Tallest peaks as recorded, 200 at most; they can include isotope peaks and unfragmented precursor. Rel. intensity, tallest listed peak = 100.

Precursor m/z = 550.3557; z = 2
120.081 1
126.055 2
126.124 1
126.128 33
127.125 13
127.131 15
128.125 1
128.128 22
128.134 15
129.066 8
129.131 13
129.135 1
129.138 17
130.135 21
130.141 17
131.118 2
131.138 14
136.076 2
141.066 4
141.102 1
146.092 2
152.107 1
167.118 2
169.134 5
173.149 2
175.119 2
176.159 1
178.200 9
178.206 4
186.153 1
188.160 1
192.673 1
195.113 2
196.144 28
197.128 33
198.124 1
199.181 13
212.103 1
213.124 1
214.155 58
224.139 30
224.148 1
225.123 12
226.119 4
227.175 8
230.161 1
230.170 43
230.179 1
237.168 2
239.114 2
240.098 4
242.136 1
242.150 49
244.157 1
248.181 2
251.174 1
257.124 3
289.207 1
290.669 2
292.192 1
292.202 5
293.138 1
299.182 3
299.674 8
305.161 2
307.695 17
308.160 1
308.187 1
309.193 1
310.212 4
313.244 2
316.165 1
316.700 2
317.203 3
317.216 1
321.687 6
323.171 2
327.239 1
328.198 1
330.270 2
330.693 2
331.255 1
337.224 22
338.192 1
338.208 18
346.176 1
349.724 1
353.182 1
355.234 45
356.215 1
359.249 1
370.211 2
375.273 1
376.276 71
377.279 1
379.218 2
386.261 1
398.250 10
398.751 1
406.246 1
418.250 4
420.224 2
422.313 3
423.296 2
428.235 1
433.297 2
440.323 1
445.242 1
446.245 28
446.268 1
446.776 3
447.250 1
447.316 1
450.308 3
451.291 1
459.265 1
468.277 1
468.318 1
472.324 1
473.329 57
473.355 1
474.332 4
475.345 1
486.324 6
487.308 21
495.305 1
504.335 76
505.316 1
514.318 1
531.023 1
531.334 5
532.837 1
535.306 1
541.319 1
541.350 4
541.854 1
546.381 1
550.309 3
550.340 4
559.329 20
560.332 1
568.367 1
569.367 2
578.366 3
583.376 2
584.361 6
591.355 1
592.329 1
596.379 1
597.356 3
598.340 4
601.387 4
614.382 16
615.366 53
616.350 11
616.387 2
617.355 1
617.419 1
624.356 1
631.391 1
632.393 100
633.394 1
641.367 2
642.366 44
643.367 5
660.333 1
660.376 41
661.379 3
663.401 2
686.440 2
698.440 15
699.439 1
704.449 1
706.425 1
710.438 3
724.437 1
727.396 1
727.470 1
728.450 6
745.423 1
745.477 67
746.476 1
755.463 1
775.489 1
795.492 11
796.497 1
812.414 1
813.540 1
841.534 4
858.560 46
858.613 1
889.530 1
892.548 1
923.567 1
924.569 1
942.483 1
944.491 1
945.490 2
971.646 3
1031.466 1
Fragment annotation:
632.393 y3
504.335 y2
376.276 y1
745.477 y4
214.155 a2
615.366 y3-17
242.150 b2
858.560 y5
355.234 b3
230.170 cleaved tag
126.128 tag reporter
224.139 b2-18
128.128 tag reporter
337.224 b3-18
130.135 tag reporter
487.308 y2-17
338.208 b3-17
130.141 tag reporter
129.138 tag reporter
614.382 y3-18
128.134 tag reporter
127.131 tag reporter
131.138 tag reporter
199.181 int(LL-28)
127.125 tag reporter
129.131 tag reporter
225.123 b2-17
227.175 int(LL)
728.450 y4-17
486.324 y6^2
841.534 y5-17
541.350 precursor-18^2
257.124 int(QQ)
971.646 y6
450.308 b4-18
578.366 b5-18
370.211 int(IQQ)
706.425 b6-18
327.239 a3
468.318 b4
633.394 y3 M+1
451.291 b4-17
746.476 y4 M+1
359.249 y1-17
128.125 tag reporter
129.135 tag reporter
727.470 y4-18
596.379 b5
541.854 precursor-18^2 M+1
724.437 b6
377.279 y1 M+1
440.323 a4
126.124 tag reporter
Leading candidate: QLLIQQK[TMT6plex] [98%]
Modified residues: a TMT 6/10/11-plex tag on K7
Chemical formula: C47[13C]4H91N12[15N]O13
Share of listed intensity explained: 63%
Observed mass: 1098.697 Da
Order not shown by the fragments: none

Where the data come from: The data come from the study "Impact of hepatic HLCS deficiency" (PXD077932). Taxon: Mus musculus. Conditions of this sample: run type: fraction series; material: liver; genotype: Hlcs floxed; time: 24 h fasted; tmt mix: eGFP-injected control and iCre-injected Hlcs liver knockout; fraction: 13. Digestion of the proteins employed trypsin. The instrument was Orbitrap Fusion Lumos, and the fragmentation method was HCD.